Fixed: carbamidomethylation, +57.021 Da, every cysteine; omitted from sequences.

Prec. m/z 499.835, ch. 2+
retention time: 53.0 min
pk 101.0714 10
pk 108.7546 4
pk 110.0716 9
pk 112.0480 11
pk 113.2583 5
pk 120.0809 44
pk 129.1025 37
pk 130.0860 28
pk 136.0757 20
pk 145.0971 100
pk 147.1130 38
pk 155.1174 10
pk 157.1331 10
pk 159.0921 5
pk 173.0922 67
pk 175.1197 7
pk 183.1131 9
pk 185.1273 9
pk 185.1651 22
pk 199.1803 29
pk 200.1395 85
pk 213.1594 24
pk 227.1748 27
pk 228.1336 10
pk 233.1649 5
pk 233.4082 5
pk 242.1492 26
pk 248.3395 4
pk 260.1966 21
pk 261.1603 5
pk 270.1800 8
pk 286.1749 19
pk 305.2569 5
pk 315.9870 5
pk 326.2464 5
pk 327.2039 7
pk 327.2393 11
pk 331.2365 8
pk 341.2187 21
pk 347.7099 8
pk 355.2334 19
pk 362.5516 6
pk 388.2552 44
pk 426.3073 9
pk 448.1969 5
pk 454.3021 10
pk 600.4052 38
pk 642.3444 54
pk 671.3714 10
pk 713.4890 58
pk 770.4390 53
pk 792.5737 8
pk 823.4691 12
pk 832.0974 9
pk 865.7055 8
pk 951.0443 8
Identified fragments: 147.1130: y1, 260.1966: y2, 331.2365: y3, 388.2552: y4, 600.4052: y6, 713.4890: y7, 173.0922: b2, 286.1749: b3, 129.1025: y1-18, 130.0860: y1-17, 145.0971: a2, 242.1492: int LGA, 270.1800: int VLG, 326.2464: int ILV, 341.2187: int VLGA, 355.2334: int LGAL
Interpretation: TAILVLGALK 99%
Mods: none
Explained intensity: 47%
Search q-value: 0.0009
Order not shown by the fragments: T1-A2, V5-L6

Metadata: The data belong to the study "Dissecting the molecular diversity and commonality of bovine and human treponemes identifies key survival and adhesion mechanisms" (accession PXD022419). Recorded for this sample: organism: Treponema pedis; material: cell pellet. Proteins were cut into peptides with trypsin. The data come from Q Exactive.